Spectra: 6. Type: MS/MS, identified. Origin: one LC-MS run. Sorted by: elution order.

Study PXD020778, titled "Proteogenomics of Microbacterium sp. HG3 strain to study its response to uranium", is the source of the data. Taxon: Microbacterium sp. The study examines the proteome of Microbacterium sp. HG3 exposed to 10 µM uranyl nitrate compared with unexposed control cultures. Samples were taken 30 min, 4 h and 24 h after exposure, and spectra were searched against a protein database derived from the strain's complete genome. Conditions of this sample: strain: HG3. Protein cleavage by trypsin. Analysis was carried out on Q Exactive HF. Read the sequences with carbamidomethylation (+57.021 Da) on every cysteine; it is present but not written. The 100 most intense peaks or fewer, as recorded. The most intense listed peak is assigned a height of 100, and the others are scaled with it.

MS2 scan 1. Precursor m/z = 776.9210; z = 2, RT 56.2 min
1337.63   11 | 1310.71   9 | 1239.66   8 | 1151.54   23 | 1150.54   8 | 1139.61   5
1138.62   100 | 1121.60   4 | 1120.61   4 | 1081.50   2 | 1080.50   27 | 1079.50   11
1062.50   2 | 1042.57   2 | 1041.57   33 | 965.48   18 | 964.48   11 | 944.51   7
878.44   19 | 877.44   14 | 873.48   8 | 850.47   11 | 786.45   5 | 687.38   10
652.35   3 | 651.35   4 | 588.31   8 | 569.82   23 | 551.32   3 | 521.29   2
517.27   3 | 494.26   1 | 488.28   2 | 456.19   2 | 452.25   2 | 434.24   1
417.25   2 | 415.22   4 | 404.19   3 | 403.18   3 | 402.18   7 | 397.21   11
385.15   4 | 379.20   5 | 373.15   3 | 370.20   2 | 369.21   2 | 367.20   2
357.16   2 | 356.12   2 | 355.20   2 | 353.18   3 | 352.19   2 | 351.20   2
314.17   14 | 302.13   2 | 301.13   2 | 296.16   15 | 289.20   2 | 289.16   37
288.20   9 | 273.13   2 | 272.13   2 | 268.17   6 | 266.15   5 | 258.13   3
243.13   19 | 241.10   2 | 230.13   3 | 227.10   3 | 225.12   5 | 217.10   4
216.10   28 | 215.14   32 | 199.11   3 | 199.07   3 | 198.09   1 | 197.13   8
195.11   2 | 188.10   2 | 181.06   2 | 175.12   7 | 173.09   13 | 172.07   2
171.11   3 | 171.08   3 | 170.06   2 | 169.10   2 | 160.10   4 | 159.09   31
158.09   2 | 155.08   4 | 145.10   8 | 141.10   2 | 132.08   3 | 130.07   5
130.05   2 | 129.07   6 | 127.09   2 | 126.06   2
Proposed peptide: EIATPPASVVALDNR (confidence 0.99)
Modifications: none; Elemental formula: C67H113N19O23; Stretches of unproven order: E1-I2
Assignments: 175.12 is y1, 289.16 is y2, 404.19 is y3, 517.27 is y4, 588.31 is y5, 687.38 is y6, 786.45 is y7, 873.48 is y8, 944.51 is y9, 1041.57 is y10, 521.29 is y10++, 1138.62 is y11, 569.82 is y11++, 1239.66 is y12, 1310.71 is y13, 243.13 is b2, 314.17 is b3, 415.22 is b4, 158.09 is y1-NH3, 272.13 is y2-NH3, 1120.61 is y11-H2O, 1121.60 is y11-NH3, 225.12 is b2-H2O, 296.16 is b3-H2O, 397.21 is b4-H2O, 494.26 is b5-H2O, 215.14 is a2, 141.10 is int. PA-CO, 145.10 is int. AT-CO, 155.08 is int. AT-H2O, 169.10 is int. PA, 171.11 is int. VA, 173.09 is int. AT, 195.11 is int. PP, 199.11 is int. TP, 266.15 is int. PPA, 353.18 is int. PPAS, 355.20 is int. PASV, 367.20 is int. ATPP, 452.25 is int. PPASV, 551.32 is int. PPASVV, 1042.57 is y10 isotope
Likely also present: TNWADSPEYAELR, charge 2, m/z 776.35; its peaks: 216.10 is b2, 288.20 is y2, 402.18 is b3, 417.25 is y3, 488.28 is y4, 651.35 is y5, 877.44 is y7, 964.48 is y8, 1079.50 is y9, 1150.54 is y10

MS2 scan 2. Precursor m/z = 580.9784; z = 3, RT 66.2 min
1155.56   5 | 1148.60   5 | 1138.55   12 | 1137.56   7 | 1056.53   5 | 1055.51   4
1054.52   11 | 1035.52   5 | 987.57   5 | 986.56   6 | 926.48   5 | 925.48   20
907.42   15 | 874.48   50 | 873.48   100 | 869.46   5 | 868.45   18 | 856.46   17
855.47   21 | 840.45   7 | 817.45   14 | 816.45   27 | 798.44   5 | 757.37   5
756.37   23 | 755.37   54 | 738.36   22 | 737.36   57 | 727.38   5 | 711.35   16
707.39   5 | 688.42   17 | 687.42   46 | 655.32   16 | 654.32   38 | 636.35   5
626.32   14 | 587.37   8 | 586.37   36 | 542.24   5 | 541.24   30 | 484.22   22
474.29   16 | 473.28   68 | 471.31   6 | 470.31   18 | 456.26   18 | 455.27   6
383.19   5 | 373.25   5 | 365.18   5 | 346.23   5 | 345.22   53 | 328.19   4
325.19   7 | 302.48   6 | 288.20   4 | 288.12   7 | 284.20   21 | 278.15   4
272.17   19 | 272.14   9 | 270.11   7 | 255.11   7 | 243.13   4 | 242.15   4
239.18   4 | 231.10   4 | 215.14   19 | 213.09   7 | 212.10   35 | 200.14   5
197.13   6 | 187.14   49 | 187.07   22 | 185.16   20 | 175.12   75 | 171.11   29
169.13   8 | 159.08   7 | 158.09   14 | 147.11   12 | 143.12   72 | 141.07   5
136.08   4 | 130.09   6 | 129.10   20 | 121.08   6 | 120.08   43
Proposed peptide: DRPDGLTLGETIQGLR (confidence 0.99)
Modifications: none; Elemental formula: C73H125N23O26; Stretches of unproven order: D1-R2, P3-D4
Assignments: 175.12 is y1, 288.20 is y2, 345.22 is y3, 473.28 is y4, 586.37 is y5, 687.42 is y6, 816.45 is y7, 873.48 is y8, 986.56 is y9, 272.14 is b2, 484.22 is b4, 541.24 is b5, 654.32 is b6, 755.37 is b7, 868.45 is b8, 925.48 is b9, 1054.52 is b10, 1155.56 is b11, 727.38 is b14++, 158.09 is y1-NH3, 328.19 is y3-NH3, 455.27 is y4-H2O, 456.26 is y4-NH3, 798.44 is y7-H2O, 855.47 is y8-H2O, 255.11 is b2-NH3, 737.36 is b7-H2O, 1137.56 is b11-H2O, 1138.55 is b11-NH3, 626.32 is b12-NH3++, 159.08 is int. GE-CO, 187.07 is int. GE, 187.14 is int. LT-CO, 197.13 is int. LT-H2O, 213.09 is int. PD, 215.14 is int. LT, 231.10 is int. ET, 270.11 is int. PDG, 288.12 is int. GET, 383.19 is int. PDGL, 346.23 is y3 isotope, 474.29 is y4 isotope, 542.24 is b5 isotope, 587.37 is y5 isotope, 655.32 is b6 isotope, 688.42 is y6 isotope, 738.36 is b7-H2O isotope, 756.37 is b7 isotope, 757.37 is b7 2nd isotope, 817.45 is y7 isotope, 856.46 is y8-H2O isotope, 869.46 is b8 isotope, 874.48 is y8 isotope, 926.48 is b9 isotope, 987.57 is y9 isotope
Likely also present: GLLVPNIKDAQDLSMK, charge 3, m/z 581.32; its peaks: 147.11 is y1, 171.11 is b2, 278.15 is y2, 284.20 is b3, 365.18 is y3, 907.42 is y8, 1035.52 is y9, 1148.60 is y10

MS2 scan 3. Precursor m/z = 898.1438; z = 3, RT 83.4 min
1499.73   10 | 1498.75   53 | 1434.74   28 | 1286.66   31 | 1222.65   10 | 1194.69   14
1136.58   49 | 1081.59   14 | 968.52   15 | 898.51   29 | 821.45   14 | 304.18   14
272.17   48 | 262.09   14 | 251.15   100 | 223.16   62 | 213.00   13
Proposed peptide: HLAGIETVFLLPDPSHAM[+15.9949]VSSSLVR (confidence 0.90)
Modifications: oxidation on M18; Elemental formula: C120H194N32O36S; Stretches of unproven order: H1-L2, A3-V8, P12-D13, P14-R25
Assignments: 1286.66 is y12, 1498.75 is y14, 251.15 is b2, 821.45 is b8, 968.52 is b9, 1081.59 is b10, 1194.69 is b11, 272.17 is y5-H2O++, 1222.65 is y12-CH4SO, 1434.74 is y14-CH4SO, 304.18 is b3-H2O, 223.16 is a2

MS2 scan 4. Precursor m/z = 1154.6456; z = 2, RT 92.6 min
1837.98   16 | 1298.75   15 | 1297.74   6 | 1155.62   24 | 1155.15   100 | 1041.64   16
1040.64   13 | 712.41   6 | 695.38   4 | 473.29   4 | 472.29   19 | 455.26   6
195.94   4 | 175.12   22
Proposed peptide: AIQTANIALDAADRLWIPVTR (confidence 0.90)
Modifications: none; Elemental formula: C103H170N30O30; Stretches of unproven order: A1-I7, A8-D10, A11-D13, R14-I17, P18-T20
Assignments: 175.12 is y1, 472.29 is y4, 1040.64 is y8, 1297.74 is y11, 712.41 is b7, 455.26 is y4-NH3, 695.38 is b7-NH3, 473.29 is y4 isotope, 1041.64 is y8 isotope

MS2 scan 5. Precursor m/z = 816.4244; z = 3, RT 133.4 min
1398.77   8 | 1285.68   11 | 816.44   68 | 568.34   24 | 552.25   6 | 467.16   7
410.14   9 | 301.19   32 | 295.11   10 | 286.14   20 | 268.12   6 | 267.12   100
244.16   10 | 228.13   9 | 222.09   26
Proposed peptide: MYDGIVQELIDEFGRLPGIGPK (confidence 0.90)
Modifications: none; Elemental formula: C111H175N27O33S; Stretches of unproven order: M1-Y2, I5-L9, D11-L16, P17-I19, P21-K22
Assignments: 244.16 is y2, 301.19 is y3, 568.34 is y6, 1285.68 is y12, 1398.77 is y13, 295.11 is b2, 410.14 is b3, 467.16 is b4, 267.12 is a2, 228.13 is int. VQ, 286.14 is int. DGI, 268.12 is a2 isotope

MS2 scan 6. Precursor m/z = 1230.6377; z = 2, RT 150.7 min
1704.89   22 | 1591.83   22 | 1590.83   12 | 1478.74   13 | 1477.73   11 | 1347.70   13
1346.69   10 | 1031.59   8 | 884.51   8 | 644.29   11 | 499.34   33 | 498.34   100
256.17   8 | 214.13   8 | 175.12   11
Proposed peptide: ALAADSDILLMDEAFSALDPLIR (confidence 0.90)
Modifications: none; Elemental formula: C109H178N26O36S; Stretches of unproven order: A1-A3, A4-D7, D12-A14, S16-D19, P20-I22
Assignments: 175.12 is y1, 498.34 is y4, 884.51 is y8, 1031.59 is y9, 1346.69 is y12, 1477.73 is y13, 1590.83 is y14, 256.17 is b3, 644.29 is b7, 499.34 is y4 isotope, 1347.70 is y12 isotope, 1478.74 is y13 isotope, 1591.83 is y14 isotope